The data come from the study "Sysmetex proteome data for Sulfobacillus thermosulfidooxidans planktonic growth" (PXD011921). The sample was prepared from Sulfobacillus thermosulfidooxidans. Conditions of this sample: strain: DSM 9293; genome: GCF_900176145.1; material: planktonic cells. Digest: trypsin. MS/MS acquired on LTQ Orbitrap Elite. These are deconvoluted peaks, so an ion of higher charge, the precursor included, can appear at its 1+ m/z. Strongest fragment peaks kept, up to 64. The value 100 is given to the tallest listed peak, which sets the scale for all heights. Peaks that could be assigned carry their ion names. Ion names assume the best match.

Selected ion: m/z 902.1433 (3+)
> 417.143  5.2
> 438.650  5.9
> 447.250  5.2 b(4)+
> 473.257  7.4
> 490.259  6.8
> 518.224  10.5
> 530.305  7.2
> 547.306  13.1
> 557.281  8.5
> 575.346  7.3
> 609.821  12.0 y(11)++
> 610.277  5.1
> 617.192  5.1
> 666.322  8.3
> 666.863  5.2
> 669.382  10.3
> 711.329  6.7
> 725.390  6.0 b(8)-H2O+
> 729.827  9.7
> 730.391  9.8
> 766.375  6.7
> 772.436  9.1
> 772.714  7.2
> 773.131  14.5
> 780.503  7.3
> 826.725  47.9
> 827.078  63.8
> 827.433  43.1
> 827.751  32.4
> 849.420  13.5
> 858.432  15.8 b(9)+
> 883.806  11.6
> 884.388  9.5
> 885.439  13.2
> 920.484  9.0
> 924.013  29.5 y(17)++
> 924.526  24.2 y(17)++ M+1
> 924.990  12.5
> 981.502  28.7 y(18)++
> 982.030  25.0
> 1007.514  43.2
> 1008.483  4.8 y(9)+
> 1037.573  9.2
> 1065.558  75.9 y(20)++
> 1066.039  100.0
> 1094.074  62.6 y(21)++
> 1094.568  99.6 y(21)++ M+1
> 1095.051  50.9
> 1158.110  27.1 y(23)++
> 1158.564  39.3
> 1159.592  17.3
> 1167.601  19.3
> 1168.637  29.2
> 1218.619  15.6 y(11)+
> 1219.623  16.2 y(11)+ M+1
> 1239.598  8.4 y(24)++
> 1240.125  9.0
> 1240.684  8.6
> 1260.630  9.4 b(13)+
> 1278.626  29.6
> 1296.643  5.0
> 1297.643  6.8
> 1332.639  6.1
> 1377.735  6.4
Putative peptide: LLYGAGPAN(deam)GTLMILPIDQGLEHGPR - fairly high, 85%
PTMs: deamidation on N9; Molecular formula: C121H194N32O36S; Monoisotopic mass: 2703.4054 Da; Intensity explained: 34%; Bonds covered: 10 of 25; Taxon: Sulfobacillus thermosulfidooxidans; Neutral mass: 2703.408 Da